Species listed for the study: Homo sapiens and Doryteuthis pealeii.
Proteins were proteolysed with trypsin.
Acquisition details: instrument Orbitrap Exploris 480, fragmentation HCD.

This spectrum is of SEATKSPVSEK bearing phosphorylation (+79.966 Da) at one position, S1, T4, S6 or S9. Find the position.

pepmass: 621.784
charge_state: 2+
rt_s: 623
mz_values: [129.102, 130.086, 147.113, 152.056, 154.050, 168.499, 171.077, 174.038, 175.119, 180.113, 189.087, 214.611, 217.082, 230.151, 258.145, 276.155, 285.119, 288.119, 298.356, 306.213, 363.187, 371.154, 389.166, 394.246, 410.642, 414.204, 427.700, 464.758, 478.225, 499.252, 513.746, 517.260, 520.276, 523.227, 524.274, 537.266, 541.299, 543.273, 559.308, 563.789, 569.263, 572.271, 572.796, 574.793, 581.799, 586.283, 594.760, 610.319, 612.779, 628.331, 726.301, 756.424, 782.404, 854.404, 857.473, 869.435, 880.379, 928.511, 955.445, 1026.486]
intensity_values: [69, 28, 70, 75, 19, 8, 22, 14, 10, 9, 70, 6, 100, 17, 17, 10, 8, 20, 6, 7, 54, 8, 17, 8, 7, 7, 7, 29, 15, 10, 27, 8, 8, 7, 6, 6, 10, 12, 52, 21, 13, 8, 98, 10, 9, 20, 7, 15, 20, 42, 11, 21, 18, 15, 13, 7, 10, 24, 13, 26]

Fits S6, not T4: b4 at 389.166, y6 at 726.301 and y7 at 854.404. Looking at y3 at 363.187, y5 at 559.308 and b8 at 880.379, the match is with S6, not with S9. ion(s): b2 at 217.082, y9++ at 513.746 and y9 at 1026.486 | fits: S6 | does not fit: S1. site: S6 | peptide: SEATKS(ph)PVSEK.

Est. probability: 99%
What each peak is: 129.10 y1-H2O, 130.09 y1-NH3, 147.11 y1, 189.09 a2, 217.08 b2, 230.15 internal-TK, 258.15 y2-H2O, 276.16 y2, 288.12 b3, 363.19 y3, 371.15 b4-H2O, 389.17 b4, 427.70 y7++, 464.76 y9-H3PO4++, 478.23 y8++, 499.25 b5-H2O, 513.75 y9++, 517.26 b5, 541.30 y5-H2O, 559.31 y5, 569.26 y10-H2O++, 572.80 precursor-H3PO4++, 586.28 b6-H3PO4, 612.78 precursor-H2O++, 628.33 y6-H3PO4, 726.30 y6, 756.42 y7-H3PO4, 782.40 b8-H3PO4, 854.40 y7, 857.47 y8-H3PO4, 869.44 b9-H3PO4, 880.38 b8, 928.51 y9-H3PO4, 955.45 y8, 1026.49 y9